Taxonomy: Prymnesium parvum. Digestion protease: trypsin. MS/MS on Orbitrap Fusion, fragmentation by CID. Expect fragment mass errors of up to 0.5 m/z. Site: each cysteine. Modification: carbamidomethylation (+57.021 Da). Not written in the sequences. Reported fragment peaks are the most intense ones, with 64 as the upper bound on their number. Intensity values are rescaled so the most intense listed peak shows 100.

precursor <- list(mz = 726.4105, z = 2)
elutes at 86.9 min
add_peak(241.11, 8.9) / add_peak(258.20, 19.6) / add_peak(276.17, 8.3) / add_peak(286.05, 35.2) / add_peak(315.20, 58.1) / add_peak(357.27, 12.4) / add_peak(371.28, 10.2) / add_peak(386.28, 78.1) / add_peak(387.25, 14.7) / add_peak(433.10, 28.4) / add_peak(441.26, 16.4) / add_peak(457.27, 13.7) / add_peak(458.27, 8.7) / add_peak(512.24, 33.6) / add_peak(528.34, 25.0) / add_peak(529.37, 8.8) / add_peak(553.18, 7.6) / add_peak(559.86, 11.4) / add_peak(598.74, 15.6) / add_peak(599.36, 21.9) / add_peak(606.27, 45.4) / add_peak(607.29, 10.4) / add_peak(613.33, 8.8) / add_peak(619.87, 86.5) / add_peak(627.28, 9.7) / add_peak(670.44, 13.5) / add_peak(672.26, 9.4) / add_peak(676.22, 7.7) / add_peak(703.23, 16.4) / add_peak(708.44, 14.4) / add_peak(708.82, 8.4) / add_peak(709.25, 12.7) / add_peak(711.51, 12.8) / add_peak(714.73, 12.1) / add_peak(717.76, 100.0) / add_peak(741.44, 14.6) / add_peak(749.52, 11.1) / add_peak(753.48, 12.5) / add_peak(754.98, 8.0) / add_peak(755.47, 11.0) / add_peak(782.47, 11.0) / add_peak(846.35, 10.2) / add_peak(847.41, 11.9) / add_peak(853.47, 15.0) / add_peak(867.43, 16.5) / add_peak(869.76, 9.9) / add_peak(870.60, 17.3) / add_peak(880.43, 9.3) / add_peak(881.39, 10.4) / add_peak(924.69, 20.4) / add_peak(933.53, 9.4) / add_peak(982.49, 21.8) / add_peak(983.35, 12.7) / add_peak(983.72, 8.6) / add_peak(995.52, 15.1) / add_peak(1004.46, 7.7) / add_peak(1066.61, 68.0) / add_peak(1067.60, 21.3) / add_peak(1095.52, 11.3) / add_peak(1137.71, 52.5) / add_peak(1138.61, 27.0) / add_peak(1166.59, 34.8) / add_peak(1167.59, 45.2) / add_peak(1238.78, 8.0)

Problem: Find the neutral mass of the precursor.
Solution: Applying (m/z − 1.00728) × 2 yields 1450.806 Da.

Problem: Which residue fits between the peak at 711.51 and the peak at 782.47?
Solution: Spacing 70.96 -> alanine (A), residue mass 71.04.

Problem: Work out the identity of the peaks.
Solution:
315.20,y3 +PAK
386.28,y4 +A
457.27,y5 +A
528.34,y6 +A
599.36,y7 +A
670.44,y8 +A
741.44,y9 +A
371.28,y9^2
870.60,y10 +E
711.51,b8
782.47,b9 +A
853.47,b10 +A
995.52,b12 +AA
1066.61,b13 +A
1137.71,b14 +A
441.26,a6
717.76,precursor-18^2
387.25,y4 13C
529.37,y6 13C
1067.60,b13 13C
1138.61,b14 13C

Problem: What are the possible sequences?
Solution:
* LAAAAALEAAAAAAPAK, confident, 99%

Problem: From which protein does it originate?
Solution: Uncharacterized protein (AB1Y20_016854, A0AB34ICA1), residues 202 to 218.